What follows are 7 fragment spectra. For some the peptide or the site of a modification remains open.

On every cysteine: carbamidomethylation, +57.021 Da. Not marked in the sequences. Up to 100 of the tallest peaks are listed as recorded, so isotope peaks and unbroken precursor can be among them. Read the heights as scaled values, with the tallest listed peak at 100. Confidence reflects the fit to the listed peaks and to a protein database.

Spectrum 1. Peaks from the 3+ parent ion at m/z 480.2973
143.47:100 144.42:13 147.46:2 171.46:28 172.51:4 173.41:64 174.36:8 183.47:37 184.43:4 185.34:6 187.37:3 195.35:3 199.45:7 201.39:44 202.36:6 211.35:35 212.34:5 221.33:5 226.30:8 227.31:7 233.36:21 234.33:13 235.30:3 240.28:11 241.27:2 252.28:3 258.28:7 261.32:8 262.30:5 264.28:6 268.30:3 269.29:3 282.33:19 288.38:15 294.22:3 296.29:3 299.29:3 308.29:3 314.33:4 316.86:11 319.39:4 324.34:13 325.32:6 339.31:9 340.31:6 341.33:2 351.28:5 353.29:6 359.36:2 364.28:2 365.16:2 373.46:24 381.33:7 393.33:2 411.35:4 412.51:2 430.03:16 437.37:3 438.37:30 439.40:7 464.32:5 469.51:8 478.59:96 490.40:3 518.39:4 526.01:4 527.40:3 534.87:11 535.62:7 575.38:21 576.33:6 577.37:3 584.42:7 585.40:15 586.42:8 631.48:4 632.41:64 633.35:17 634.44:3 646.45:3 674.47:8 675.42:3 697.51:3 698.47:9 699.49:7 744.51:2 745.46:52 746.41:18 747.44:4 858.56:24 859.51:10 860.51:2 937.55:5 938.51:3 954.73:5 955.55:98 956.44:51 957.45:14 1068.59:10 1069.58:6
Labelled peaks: y2 282.33, y3 381.33, y4 438.37, y5 575.38, y5++ 288.38, y6 632.41, y6++ 316.86, y7 745.46, y7++ 373.46, y8 858.56, y8++ 430.03, y9 955.55, y10 1068.59, y10++ 534.87, b3 258.28, b4-H2O 353.29, y4 iso1 439.40, y5 iso1 576.33, y6 iso1 633.35, y7 iso1 746.41, y8 iso1 859.51, y9 iso1 956.44, y10 iso1 1069.58
Peptide call: AVSILPLLGHGVPR(+10)
Reliability: 0.99

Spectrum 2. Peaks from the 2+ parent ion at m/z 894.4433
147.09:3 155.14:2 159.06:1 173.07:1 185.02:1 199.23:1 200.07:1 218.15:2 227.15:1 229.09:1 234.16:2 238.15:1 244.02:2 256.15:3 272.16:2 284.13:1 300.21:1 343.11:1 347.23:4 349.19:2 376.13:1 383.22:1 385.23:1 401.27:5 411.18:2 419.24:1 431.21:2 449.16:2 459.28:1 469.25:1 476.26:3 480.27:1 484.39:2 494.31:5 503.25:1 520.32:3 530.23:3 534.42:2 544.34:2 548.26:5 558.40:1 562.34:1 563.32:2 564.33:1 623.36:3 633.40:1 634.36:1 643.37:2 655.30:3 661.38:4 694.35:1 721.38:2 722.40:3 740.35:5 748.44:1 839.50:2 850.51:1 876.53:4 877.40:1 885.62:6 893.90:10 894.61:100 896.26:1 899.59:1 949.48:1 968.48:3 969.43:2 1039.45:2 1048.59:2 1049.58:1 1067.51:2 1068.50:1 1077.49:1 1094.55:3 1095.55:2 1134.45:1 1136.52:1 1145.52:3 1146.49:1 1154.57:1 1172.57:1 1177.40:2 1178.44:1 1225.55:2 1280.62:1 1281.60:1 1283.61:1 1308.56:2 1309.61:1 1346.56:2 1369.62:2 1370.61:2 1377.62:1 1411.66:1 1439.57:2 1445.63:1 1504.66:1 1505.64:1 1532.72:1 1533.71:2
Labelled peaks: y1 155.14, y2 256.15, y3 419.24, y4 476.26, y5 563.32, y6 634.36, y7 721.38, y9 949.48, y10 1048.59, y13 1377.62, b3 411.18, b6 740.35, b7 839.50, b8 968.48, b9 1067.51, b9++ 534.42, b10 1154.57, b11 1225.55, b13 1369.62, b14 1532.72, y2-H2O 238.15, y4-NH3 459.28, b4-H2O 494.31, b6-H2O 722.40, b10-H2O 1136.52, a3 383.22, prec-H2O++ 885.62, y5 iso1 564.33, b8 iso1 969.43, b9 iso1 1068.50, b13 iso1 1370.61, b14 iso1 1533.71
Peptide call: R(+10)EDTLDVEVSASGYTK(+8)
Reliability: 0.99

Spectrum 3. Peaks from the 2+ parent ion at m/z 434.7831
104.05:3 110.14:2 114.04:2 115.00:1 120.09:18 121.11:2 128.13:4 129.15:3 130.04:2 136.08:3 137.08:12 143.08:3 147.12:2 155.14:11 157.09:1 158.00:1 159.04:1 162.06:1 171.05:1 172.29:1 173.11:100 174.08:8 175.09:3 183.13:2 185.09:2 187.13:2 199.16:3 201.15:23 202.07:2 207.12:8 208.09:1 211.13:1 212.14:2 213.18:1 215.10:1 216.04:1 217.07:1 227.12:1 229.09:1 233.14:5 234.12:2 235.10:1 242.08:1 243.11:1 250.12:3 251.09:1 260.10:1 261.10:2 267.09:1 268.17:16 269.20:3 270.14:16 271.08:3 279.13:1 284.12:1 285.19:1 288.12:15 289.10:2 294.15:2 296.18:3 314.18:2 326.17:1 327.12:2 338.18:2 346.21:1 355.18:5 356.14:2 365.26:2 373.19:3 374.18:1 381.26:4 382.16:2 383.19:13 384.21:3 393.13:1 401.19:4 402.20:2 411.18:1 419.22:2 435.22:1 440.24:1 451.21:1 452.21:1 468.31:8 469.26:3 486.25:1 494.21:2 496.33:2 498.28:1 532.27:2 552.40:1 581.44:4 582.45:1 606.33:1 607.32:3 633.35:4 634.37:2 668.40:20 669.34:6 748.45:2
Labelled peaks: y1 155.14, y2 268.17, y3 381.26, y4 468.31, y5 581.44, y6 668.40, b2 201.15, b3 288.12, b4 401.19, y1-H2O 137.08, y2-H2O 250.12, b3-H2O 270.14, b4-H2O 383.19, a2 173.11, a4 373.19, b4-H2O iso1 384.21, b4 iso1 402.20, y4 iso1 469.26, y5 iso1 582.45, y6 iso1 669.34
Peptide call: SLSLSILK(+8)
Reliability: 0.99

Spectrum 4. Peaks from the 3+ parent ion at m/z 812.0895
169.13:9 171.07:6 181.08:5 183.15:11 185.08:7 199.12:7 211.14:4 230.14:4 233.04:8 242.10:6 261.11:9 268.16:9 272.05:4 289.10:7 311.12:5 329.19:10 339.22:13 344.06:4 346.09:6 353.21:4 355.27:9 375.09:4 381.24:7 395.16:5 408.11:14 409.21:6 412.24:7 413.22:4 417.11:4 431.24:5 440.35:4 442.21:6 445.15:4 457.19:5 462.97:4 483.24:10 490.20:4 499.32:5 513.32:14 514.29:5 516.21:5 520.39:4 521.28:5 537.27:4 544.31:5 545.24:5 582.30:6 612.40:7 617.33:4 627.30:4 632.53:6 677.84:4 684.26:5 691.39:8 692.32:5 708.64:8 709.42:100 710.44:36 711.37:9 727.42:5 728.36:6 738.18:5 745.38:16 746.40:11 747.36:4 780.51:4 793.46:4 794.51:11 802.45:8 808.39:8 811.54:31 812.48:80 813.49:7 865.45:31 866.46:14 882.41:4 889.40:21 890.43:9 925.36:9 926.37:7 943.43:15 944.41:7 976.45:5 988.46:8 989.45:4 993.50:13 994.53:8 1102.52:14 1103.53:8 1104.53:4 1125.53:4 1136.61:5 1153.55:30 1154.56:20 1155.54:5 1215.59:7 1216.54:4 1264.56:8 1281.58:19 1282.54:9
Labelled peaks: y1 185.08, y2 242.10, y3 329.19, y4 442.21, y5 513.32, y6 612.40, y7 709.42, y7++ 355.27, y8 808.39, y9 865.45, y10 993.50, b3 353.21, b4 516.21, b5 617.33, b6 745.38, b8 943.43, y3-H2O 311.12, y7-H2O 691.39, b8-H2O 925.36, b18-NH3++ or b18-H2O++ 988.46, y11 or b10 1153.55, y12-NH3 or b11-NH3 1264.56, y12 or b11 1281.58, y5 iso1 514.29, y7 iso1 710.44, y9 iso1 866.46, b8 iso1 944.41, y10 iso1 994.53
Peptide call: K(+8)SEYTQPTPIQCQGVPVALSGR(+10)
Reliability: 0.99

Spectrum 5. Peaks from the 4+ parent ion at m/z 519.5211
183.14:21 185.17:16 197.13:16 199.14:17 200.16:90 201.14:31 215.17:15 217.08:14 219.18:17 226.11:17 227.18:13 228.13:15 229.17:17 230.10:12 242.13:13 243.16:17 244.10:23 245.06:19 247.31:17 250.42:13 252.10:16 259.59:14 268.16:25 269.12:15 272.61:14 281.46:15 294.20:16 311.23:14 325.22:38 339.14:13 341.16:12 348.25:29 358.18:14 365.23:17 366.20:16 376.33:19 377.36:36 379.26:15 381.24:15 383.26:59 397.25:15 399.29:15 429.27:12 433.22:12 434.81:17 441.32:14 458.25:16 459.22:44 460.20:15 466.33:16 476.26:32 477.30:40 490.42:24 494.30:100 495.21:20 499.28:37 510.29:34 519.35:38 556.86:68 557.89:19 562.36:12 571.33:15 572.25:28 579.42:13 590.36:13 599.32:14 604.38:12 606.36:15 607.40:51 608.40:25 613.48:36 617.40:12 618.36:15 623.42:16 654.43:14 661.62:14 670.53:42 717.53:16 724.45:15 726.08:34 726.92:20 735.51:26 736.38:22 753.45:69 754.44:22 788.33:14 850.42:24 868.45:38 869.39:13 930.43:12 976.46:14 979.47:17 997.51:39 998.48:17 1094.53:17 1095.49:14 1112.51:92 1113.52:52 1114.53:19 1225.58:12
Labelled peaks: y2 268.16, y3 325.22, y5 606.36, y6 753.45, y6++ 377.36, y7 868.45, y8 997.51, y8++ 499.28, y9 1112.51, y9++ 556.86, y10 1225.58, y10++ 613.48, y11++ 670.53, b5 494.30, b6 607.40, b8 850.42, y8-H2O 979.47, b4-H2O 348.25, b5-H2O 476.26, b5-NH3 477.30, b6-NH3 590.36, a5 466.33, b5 iso1 495.21, b6 iso1 608.40, y6 iso1 754.44, y7 iso1 869.39, y8 iso1 998.48, y9 iso1 1113.52
Peptide call: K(+8)AGTQIENIDEDFR(+10)DGLK(+8)
Reliability: 0.99

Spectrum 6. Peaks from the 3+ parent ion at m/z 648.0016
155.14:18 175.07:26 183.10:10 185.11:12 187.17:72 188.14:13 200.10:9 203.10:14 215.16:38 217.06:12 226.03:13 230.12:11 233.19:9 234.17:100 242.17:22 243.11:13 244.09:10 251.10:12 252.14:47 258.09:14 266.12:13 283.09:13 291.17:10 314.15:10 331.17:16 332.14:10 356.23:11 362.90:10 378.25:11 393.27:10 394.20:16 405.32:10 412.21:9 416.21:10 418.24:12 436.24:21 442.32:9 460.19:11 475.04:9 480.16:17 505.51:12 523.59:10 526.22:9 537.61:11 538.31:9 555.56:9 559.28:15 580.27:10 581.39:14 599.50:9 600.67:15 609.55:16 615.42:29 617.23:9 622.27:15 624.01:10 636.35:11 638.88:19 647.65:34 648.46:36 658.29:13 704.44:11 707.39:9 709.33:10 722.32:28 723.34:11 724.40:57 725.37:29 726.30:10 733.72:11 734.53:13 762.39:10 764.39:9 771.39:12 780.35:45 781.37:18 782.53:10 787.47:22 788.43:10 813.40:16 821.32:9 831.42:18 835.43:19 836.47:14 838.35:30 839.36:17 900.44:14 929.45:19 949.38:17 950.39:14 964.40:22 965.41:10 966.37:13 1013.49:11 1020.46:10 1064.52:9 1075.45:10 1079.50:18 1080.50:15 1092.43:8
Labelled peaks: y1 155.14, y2 252.14, y4 436.24, y8 929.45, y11++ 617.23, b3 242.17, b4 378.25, b6 622.27, b7 709.33, b8 780.35, b10 1013.49, y2-H2O 234.17, y4-H2O 418.24, y8-H3PO4 831.42, b8-H2O 762.39, prec-H3PO4+++ 615.42, b8 iso1 781.37
Peptide call: SGPK(+8)PFSAPK(+8)PQTS(ph)PSPK(+8)
Reliability: 0.80
Competing matches: SGPK(+8)PFSAPK(+8)PQTSPS(ph)PK(+8) [0.10]; SGPK(+8)PFSAPK(+8)PQT(ph)SPSPK(+8) [0.10]
These differ only in where the modification sits.

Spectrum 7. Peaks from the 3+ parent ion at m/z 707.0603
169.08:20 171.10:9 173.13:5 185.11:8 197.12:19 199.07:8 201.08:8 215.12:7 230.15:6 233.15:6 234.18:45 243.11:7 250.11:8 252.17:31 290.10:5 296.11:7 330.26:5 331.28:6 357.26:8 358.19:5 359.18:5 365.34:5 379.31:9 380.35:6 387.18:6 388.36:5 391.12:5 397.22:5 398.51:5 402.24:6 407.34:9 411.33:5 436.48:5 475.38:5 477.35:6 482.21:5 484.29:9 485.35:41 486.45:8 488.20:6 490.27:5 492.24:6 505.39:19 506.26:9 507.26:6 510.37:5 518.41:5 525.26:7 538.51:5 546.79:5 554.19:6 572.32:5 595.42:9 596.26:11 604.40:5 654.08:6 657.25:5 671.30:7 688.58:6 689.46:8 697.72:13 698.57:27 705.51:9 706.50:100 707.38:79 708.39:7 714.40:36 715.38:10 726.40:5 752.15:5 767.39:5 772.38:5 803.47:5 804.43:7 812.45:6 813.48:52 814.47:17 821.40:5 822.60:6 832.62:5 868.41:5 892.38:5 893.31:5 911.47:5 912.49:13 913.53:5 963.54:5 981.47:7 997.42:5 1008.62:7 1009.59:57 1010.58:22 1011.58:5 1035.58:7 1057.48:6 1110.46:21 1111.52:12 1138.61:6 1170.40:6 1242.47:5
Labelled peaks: y2 252.17, y4 485.35, y6 714.40, y7 813.48, y7++ 407.34, y8 912.49, y9 1009.59, y9++ 505.39, y10 1138.61, b2 250.11, b4 492.24, b7 821.40, b7++ 411.33, b8 981.47, b9 1110.46, b10++ 604.40, b11++ 654.08, y2-H2O 234.18, b2-NH3 233.15, b7-NH3 804.43, b10-H2O++ or y5-H2O 595.42, y5-NH3 or b10-NH3++ 596.26, y4 iso1 486.45, y6 iso1 715.38, y8 iso1 913.53, y9 iso1 1010.58, b9 iso1 1111.52
Peptide call: IK(+8)ELNNTCEPVVTQPK(+8)PK(+8)
Reliability: 0.99

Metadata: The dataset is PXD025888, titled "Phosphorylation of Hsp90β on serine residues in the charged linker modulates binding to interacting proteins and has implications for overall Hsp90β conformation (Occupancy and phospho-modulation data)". The specimen is from Homo sapiens. The instrument in this experiment was Orbitrap Fusion. Fragment masses are of low resolution, good to about 0.5 m/z.